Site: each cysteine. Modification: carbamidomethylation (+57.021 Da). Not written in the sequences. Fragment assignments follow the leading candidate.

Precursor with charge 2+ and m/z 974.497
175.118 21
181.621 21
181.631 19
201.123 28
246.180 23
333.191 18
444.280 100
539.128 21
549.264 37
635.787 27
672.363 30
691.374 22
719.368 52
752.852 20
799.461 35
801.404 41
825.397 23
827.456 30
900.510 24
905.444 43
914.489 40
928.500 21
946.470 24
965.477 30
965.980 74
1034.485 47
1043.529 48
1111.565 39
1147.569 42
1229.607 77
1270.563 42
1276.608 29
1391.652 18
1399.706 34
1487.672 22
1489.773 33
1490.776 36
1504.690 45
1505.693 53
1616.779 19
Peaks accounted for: y2 +VK at 246.180, y4 +PT at 444.280, y6 +NN at 672.363, y7 +E at 801.404, y8 +I at 914.489, y9 +E at 1043.529, y10 +W at 1229.607, y12 +GL at 1399.706, b3 +KGF at 333.191, b5 +SE at 549.264, b7 +GL at 719.368, b8 +W at 905.444, b9 +E at 1034.485, b10 +I at 1147.569, b11 +E at 1276.608, b13 +NN at 1504.690, b13(2+) at 752.852, b13-17 at 1487.672, a7 at 691.374, prec-18(2+) at 965.477, prec-17(2+) at 965.980, internal TV at 201.123, b13 isotope at 1505.693
Candidate peptides:
- KGFSEGLWEIENNPTVK [0.99]
Molecular formula: C88H134N22O28 | Share of listed intensity explained: 68% | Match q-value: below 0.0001 | Neutral mass: 1946.979 Da

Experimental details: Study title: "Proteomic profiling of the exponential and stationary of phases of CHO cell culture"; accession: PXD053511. The sample is from Cricetulus griseus. Recorded for this sample: strain: CHO-K1GS (non-antibody producing); material: cell pellet; medium: CD FortiCHO with 4 mM L-glutamine; treatment: cycloheximide before harvest; dose: 100 µg/ml for 5 min; time: 96 h (exponential phase). The digest was prepared with trypsin. Fragmentation by HCD; spectra measured on Orbitrap Eclipse.